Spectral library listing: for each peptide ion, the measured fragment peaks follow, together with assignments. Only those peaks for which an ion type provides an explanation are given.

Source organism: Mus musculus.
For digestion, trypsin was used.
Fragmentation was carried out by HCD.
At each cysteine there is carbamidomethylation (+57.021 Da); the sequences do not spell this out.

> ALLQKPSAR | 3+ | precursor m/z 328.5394
157.134: 64.9 a2
158.092: 3.6 y1-17
175.119: 11.7 y1
185.129: 15.1 b2
215.624: 3.8 y4^2
242.150: 18.3 int(LQ)
279.671: 6.7 y5^2
333.188: 4.3 y3
334.696: 12.5 y6-18^2
335.187: 10.8 y6-17^2
343.701: 4.7 y6^2
400.243: 16.0 y7^2
413.214: 4.5 y4-17
430.241: 100.0 y4
456.785: 3.2 y8^2
558.336: 56.0 y5
669.367: 4.5 y6-17
686.394: 9.9 y6
Certainty: 99%

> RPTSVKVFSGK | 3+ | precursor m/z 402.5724
120.081: 30.7 F immonium
129.103: 100.0 y1-18
130.086: 14.0 y1-17
147.113: 13.7 y1
204.134: 11.9 y2
291.166: 26.7 y3
375.734: 7.2 b7-18^2
384.740: 11.2 b7^2
414.246: 5.4 a4
424.230: 5.1 b4-18
438.235: 35.5 y4
442.241: 23.4 b4
458.274: 5.4 b8^2
513.315: 26.1 a5
537.304: 30.5 y5
541.310: 32.3 b5
665.398: 11.0 y6
669.404: 18.8 b6
Certainty: 99%

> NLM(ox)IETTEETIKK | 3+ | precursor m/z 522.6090
102.056: 32.5 E immonium
129.103: 67.5 y1-18
130.087: 16.9 y1-17
147.113: 31.8 y1
200.140: 100.0 a2
228.134: 20.2 b2
275.208: 20.7 y2
375.170: 20.2 b3
489.340: 19.0 y4
618.383: 25.1 y5
747.425: 20.1 y6
848.474: 22.2 y7
949.520: 31.8 y8
1060.554: 15.5 y9-18
1078.563: 32.1 y9
Certainty: 99%

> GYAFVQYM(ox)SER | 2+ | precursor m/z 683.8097
101.072: 11.9 Q immonium
120.081: 38.3 F immonium
136.076: 34.0 Y immonium
175.119: 26.1 y1
191.118: 20.8 int(AF-28)
193.098: 87.7 a2
219.113: 21.8 int(AF)
219.149: 16.2 int(FV-28)
221.092: 100.0 b2
247.144: 8.8 int(FV)
292.129: 91.7 b3
391.194: 19.5 y3
406.174: 8.0 y6-18^2
411.203: 14.8 a4
439.198: 13.3 b4
538.229: 12.8 y4
637.295: 30.1 y5-64
701.293: 45.5 y5
765.354: 50.2 y6-64
812.325: 9.1 y6-17
829.352: 73.9 y6
864.422: 49.4 y7-64
928.421: 50.0 y7
1011.491: 29.6 y8-64
1075.489: 23.2 y8
1082.528: 19.9 y9-64
1146.526: 13.7 y9
Certainty: 99%

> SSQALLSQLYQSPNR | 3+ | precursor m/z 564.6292
101.072: 53.5 Q immonium
136.076: 99.0 Y immonium
147.077: 10.0 a2
175.072: 11.0 b2
175.119: 24.1 y1
185.129: 10.5 int(AL)
198.088: 8.3 int(SQ-18)
201.124: 9.9 int(LS)
216.098: 25.4 int(SQ)
285.120: 8.2 b3-18
292.129: 8.2 int(YQ)
303.130: 9.9 b3
329.182: 15.5 int(LSQ)
369.189: 8.1 y3-17
374.167: 27.1 b4
386.215: 31.2 y3
469.241: 10.6 b5-18
473.247: 71.5 y4
487.251: 26.1 b5
583.294: 12.6 y5-18
584.278: 13.6 y5-17
600.336: 17.1 b6
601.306: 95.2 y5
764.370: 100.0 y6
877.454: 44.4 y7
1092.544: 11.4 y9
Certainty: 99%

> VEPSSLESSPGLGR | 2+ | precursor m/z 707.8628
157.098: 16.2 int(PS-28)
175.119: 6.7 y1
185.092: 26.5 int(PS)
201.124: 38.7 a2
229.119: 20.8 b2
232.141: 5.5 y2
254.114: 22.1 int(PSS-18)
272.124: 17.4 int(PSS)
385.209: 8.5 int(PSSL)
499.299: 34.0 y5
514.251: 11.9 int(PSSLE)
584.802: 11.7 y12-18^2
586.332: 23.4 y6
593.807: 100.0 y12^2
673.364: 57.6 y7
784.397: 5.4 y8-18
802.407: 68.4 y8
915.490: 26.6 y9
1002.523: 46.5 y10
1089.555: 34.9 y11
1186.608: 50.3 y12
Certainty: 99%